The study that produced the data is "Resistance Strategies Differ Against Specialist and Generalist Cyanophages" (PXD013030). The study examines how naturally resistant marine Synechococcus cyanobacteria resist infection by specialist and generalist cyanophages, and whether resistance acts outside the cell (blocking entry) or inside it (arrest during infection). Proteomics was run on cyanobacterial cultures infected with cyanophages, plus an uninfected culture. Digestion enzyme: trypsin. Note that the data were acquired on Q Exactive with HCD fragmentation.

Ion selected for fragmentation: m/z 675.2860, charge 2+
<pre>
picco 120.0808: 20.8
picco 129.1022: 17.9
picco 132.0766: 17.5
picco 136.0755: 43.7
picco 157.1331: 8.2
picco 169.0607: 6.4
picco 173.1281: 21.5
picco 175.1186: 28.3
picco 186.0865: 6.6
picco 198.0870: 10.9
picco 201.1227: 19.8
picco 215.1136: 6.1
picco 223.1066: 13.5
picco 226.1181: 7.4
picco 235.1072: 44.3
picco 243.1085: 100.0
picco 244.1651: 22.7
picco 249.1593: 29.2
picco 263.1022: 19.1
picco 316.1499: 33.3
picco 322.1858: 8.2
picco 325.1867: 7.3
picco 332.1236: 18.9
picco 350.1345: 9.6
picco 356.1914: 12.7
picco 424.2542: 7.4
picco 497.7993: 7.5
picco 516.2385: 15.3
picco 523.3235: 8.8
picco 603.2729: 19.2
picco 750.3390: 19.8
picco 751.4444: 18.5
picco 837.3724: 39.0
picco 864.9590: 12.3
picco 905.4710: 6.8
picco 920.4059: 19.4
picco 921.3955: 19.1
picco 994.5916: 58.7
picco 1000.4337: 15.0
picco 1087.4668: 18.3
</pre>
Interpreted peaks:
  175.1186 y1 +R
  516.2385 y4 +PED
  603.2729 y5 +S
  750.3390 y6 +F
  837.3724 y7 +S
  1000.4337 y8 +Y
  1087.4668 y9 +S
  263.1022 b2 +DF
  350.1345 b3 +S
  332.1236 b3-H2O
  235.1072 a2
  120.0808 immonium F
  136.0755 immonium Y
Putative peptide: DFSYSFSPEDR
Assignment confidence: 0.99
Precursor mass error: +0.2 ppm
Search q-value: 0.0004
Precursor neutral mass: 1348.557 Da
Residues the ladder does not order: D1-F2, P8-D10